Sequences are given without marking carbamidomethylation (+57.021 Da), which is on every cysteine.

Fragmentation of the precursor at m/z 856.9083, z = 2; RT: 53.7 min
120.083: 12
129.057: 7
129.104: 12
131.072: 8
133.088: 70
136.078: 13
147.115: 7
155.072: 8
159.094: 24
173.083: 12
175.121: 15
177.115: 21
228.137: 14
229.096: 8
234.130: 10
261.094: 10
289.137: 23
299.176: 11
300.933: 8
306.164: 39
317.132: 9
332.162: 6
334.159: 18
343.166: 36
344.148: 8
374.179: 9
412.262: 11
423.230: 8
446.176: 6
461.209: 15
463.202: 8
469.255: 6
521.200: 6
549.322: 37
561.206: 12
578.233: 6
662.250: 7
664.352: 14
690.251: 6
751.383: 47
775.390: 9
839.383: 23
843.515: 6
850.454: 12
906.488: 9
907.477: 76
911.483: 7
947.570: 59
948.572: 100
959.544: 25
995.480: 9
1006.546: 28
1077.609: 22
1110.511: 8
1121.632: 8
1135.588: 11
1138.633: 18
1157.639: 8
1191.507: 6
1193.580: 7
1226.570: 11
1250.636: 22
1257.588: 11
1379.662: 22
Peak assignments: y1 = 175.121, y5 = 549.322, y6 = 664.352, y7 = 751.383, y8 = 850.454, y9 = 907.477, y10 = 1006.546, y11 = 1135.588, y13 = 1379.662, b2 = 334.159, b3 = 463.202, b4 = 578.233, a2 = 306.164, int(DEV) = 344.148, imm. F = 120.083, imm. W = 159.094
Peptide candidates:
- WFEDEVGVSN[Deamidated]GAFVR (0.99)
Mods: deamidation on N10
Theoretical neutral mass: 1711.7842 Da
Error: +10.4 ppm
Share of listed intensity explained: 34%
Bond coverage: 10 of 14
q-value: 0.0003
Protein: HesB/YadR/YfhF family protein (CKN69_11325, A0A2R8A0Y4)
Location: 12-26
Order not shown by the fragments: W1-F2, G11-V14

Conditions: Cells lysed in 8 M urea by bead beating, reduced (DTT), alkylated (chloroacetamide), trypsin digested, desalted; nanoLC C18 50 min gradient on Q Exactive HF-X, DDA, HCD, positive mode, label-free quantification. Sample conditions: material: bacterial cells; medium: meat simulation medium; time: exponential growth phase. Cleavage enzyme: trypsin. MS2 spectra: HCD, acquired on Q Exactive HF-X.